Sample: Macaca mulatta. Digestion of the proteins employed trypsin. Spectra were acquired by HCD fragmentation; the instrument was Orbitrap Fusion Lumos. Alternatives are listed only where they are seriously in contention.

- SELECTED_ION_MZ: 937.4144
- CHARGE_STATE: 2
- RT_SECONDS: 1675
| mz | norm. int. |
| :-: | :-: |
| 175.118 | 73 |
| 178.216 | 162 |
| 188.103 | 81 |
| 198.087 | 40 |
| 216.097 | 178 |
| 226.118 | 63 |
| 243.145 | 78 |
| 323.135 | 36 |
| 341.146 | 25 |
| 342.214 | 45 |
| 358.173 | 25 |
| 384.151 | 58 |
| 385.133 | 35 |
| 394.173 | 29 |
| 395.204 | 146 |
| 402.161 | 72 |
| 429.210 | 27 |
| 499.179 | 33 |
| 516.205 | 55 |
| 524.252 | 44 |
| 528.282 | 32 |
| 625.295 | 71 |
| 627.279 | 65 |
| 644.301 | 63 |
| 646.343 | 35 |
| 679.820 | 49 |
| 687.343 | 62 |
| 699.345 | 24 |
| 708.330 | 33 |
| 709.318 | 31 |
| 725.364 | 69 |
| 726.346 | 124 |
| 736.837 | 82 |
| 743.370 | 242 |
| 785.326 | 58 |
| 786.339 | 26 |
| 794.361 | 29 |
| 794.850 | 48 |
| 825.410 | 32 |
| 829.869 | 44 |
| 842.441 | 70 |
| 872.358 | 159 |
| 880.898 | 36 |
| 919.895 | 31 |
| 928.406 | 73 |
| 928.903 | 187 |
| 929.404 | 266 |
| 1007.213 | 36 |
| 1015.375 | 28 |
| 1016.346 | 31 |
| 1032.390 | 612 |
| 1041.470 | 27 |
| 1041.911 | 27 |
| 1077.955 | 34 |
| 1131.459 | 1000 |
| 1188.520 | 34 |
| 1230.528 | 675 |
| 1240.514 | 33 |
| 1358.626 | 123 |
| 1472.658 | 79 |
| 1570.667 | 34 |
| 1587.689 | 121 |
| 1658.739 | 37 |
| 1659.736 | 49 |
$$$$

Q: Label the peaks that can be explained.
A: 175.118 y1 | 395.204 y3 | 524.252 y4 | 625.295 y5 | 785.326 y6 | 872.358 y7 | 1032.390 y8 | 1131.459 y9 | 1230.528 y10 | 1358.626 y11 | 679.820 y11 2+ | 1472.658 y12 | 736.837 y12 2+ | 1587.689 y13 | 1658.739 y14 | 829.869 y14 2+ | 216.097 b2 | 402.161 b4 | 516.205 b5 | 644.301 b6 | 743.370 b7 | 842.441 b8 | 1015.375 y8-NH3 | 1570.667 y13-NH3 | 198.087 b2-H2O | 384.151 b4-H2O | 385.133 b4-NH3 | 499.179 b5-NH3 | 627.279 b6-NH3 | 725.364 b7-H2O | 726.346 b7-NH3 | 825.410 b8-NH3 | 188.103 a2 | 928.406 p-H2O 2+ | 928.903 p-NH3 2+ | 243.145 NK internal | 342.214 NKV internal | 358.173 DNK internal | 429.210 ADNK internal | 929.404 p-NH3 2+ 13C | 1659.736 y14 13C

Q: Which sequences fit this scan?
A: NTADNKVVC(+57.02)SC(+57.02)TEGYR (confident, 99%)

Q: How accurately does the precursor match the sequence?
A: Expected m/z 937.4120; deviation +2.6 ppm.

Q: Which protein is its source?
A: Coagulation factor IX (A8CZ27), residues 147 to 162 (not unique: other genes encoding it, 1).

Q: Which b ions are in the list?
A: b2, b4, b5, b6, b7 and b8.